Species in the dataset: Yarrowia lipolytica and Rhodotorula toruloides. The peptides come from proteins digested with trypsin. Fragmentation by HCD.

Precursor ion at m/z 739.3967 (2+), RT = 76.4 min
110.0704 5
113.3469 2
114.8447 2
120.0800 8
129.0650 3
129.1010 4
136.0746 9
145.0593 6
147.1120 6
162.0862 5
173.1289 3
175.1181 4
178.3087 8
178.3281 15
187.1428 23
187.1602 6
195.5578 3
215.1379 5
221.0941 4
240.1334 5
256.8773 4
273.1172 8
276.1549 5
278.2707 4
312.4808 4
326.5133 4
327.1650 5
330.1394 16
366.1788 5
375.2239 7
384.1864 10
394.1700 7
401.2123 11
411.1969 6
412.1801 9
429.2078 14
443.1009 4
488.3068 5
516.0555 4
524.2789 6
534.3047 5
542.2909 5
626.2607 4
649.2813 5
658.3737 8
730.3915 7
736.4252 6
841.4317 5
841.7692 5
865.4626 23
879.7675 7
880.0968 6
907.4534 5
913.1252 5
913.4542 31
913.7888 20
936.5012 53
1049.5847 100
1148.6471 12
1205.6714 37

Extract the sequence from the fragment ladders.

Precursor: m/z 739.3967; charge: 2+; neutral mass: 1476.779 Da.

y ions read from the C-terminal end; the starting point is water plus a proton (19.018):
y1 147.1120: +128.0942 = K
y2 276.1549: +129.0429 = E
y3 375.2239: +99.0690 = V
y4 488.3068: +113.0829 = L/I
y6 736.4252: +248.1184 = possibly F + T
y7 865.4626: +129.0374 = E
y8 936.5012: +71.0386 = A
y9 1049.5847: +113.0835 = L/I
y10 1148.6471: +99.0624 = V
y11 1205.6714: +57.0243 = G
MH+ exceeds the last y ion by 272.11, corresponding to a gap, not read here

b series from the N-terminal end, starting value H+ (1.007):
b2 145.0593: +144.0520 = possibly G + S
b3 273.1172: +128.0579 = Q
b4 330.1394: +57.0222 = G
b5 429.2078: +99.0684 = V
b6 542.2909: +113.0831 = L/I

Together the steps give [144.0520 Da]QGVLAE[248.1184 Da]LVEK, with each open stretch written as its mass. I and L are not distinguished.

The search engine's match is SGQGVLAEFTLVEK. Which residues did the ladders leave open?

- SG: calculated 144.053, observed 144.0520
- FT: calculated 248.116, observed 248.1184
Peptide mass: 1476.782 Da (calculated).

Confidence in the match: almost certain, 99%
Annotation: 1049.5847 (y9); 936.5012 (y8); 1205.6714 (y11); 187.1428 (int(TL-28)); 865.4626 (y7); 330.1394 (b4); 429.2078 (b5); 1148.6471 (y10); 401.2123 (a5); 412.1801 (b5-17); 273.1172 (b3); 120.0800 (F immonium); 375.2239 (y3); 730.3915 (prec-18^2+); 411.1969 (b5-18); 736.4252 (y6); 147.1120 (y1); 524.2789 (b6-18); 145.0593 (b2); 542.2909 (b6); 276.1549 (y2); 215.1379 (int(TL)); 488.3068 (y4); 129.1010 (y1-18)